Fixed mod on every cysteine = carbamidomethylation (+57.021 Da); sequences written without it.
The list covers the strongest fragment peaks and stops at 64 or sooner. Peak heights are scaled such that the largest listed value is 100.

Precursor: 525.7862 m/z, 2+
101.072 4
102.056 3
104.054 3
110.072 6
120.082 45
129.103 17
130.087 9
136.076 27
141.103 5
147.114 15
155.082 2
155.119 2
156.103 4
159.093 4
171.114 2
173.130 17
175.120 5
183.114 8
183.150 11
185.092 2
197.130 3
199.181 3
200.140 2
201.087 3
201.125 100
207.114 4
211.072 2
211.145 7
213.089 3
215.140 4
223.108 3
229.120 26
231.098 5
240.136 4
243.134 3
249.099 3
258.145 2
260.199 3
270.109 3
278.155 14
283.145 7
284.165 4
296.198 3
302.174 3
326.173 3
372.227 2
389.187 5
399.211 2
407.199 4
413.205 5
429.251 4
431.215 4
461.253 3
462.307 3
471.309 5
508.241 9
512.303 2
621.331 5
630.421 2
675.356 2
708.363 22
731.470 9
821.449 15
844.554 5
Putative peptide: DLLSLTEMK picked at isotope +1
Chance of being right: 0.90
Modifications: none
Formula: C45H80N10O16S
Calculated mass: 1048.5474 Da
Explained intensity: 52%
Cleavages seen: 7 of 8
Precursor neutral mass: 1049.558 Da (M+1 peak)
Peak identities:
* 102.056 = immonium E
* 104.054 = immonium M
* 129.103 = y1-H2O
* 130.087 = y1-NH3
* 147.114 = y1
* 197.130 = int(LT-H2O)
* 201.125 = a2
* 213.089 = int(TE-H2O)
* 215.140 = int(LT)
* 229.120 = b2
* 231.098 = int(TE)
* 278.155 = y2
* 302.174 = int(SLT)
* 389.187 = y3-H2O
* 407.199 = y3
* 431.215 = int(SLTE)
* 508.241 = y4
* 621.331 = y5
* 708.363 = y6
* 821.449 = y7

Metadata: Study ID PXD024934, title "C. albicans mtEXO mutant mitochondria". Biological source: Candida albicans. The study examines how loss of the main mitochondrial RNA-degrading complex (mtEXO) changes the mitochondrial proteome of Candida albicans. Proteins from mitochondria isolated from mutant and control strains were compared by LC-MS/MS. Experimental condition: material: isolated mitochondria; extract: FASP trypsin digest. Protease for the digest: trypsin. Acquired on LTQ Orbitrap Elite with HCD.